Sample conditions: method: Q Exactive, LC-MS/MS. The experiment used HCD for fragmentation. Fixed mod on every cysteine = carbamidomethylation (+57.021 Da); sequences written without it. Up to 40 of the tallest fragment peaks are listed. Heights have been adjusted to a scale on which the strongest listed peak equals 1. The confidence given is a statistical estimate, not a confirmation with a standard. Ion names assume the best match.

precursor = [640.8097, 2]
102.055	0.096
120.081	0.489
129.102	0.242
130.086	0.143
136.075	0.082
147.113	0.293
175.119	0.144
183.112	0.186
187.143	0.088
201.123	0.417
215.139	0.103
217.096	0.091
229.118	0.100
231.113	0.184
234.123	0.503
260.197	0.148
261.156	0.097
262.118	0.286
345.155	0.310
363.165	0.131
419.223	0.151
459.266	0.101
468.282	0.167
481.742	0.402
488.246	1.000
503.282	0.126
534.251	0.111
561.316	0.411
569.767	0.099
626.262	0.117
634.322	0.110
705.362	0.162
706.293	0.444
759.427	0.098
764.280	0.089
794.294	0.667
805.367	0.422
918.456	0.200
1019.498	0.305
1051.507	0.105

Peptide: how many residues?
12 residues long.

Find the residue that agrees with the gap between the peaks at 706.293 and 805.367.
Gap: 99.074 | Match: valine (V) | Residue mass: 99.068

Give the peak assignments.
y1+: 147.113
y2+: 261.156
y4+: 419.223
y5+: 534.251
y7+: 706.293
y8+: 805.367
y9+: 918.456
y10+: 1019.498
b2+: 262.118
b3+: 363.165
y1-H2O+: 129.102
y1-NH3+: 130.086
b3-H2O+: 345.155
a2+: 234.123
TL-CO internal: 187.143
TL internal: 215.139
imm F: 120.081

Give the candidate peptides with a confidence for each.
NFTLVGDDGTNK - 99%